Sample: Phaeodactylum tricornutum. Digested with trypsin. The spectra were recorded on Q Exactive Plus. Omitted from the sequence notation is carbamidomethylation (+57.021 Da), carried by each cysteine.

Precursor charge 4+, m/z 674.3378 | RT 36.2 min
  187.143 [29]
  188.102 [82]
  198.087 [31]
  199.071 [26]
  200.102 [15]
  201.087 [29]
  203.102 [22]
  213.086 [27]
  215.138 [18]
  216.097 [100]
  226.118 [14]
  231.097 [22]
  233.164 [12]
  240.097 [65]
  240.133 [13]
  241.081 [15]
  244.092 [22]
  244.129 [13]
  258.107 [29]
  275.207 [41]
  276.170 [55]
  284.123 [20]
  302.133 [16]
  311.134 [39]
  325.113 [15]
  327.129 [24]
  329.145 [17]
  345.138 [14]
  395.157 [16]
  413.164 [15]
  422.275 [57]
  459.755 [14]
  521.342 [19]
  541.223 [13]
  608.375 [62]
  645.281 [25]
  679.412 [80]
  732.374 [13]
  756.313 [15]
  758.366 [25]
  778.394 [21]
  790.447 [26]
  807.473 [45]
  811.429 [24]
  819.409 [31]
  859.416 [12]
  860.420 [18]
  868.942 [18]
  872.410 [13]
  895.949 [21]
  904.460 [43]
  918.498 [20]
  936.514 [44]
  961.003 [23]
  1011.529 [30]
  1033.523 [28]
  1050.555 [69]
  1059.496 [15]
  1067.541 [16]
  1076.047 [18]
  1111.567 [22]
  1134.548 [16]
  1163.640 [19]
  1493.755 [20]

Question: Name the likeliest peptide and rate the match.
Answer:
1. NTEQAETLADKSDQLNEQASVFKK: confident, 99%

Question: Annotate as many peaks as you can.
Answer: 275.21 y(2); 422.28 y(3); 521.34 y(4); 608.38 y(5); 679.41 y(6); 807.47 y(7); 936.51 y(8); 1050.56 y(9); 1163.64 y(10); 1493.76 y(13); 811.43 y(14)^2; 868.94 y(15)^2; 904.46 y(16)^2; 961.00 y(17)^2; 1011.53 y(18)^2; 1076.05 y(19)^2; 1111.57 y(20)^2; 216.10 b(2); 345.14 b(3); 790.45 y(7)-NH3; 918.50 y(8)-H2O; 459.76 y(8)-H2O^2; 1033.52 y(9)-NH3; 895.95 y(16)-NH3^2; 1067.54 y(19)-NH3^2; 198.09 b(2)-H2O; 199.07 b(2)-NH3; 327.13 b(3)-H2O; 756.31 b(7)-H2O; 188.10 a(2); 187.14 TL-CO internal; 200.10 QA internal; 201.09 AE internal; 203.10 TE-CO internal; 213.09 TE-H2O internal; 215.14 TL internal; 231.10 TE internal; 240.10 EQ-H2O internal; 244.09 DQ internal; 244.13 DK internal; 258.11 EQ internal; 276.17 FK internal; 284.12 AET-H2O internal; 302.13 AET internal; 311.13 EQA-H2O internal; 329.15 EQA internal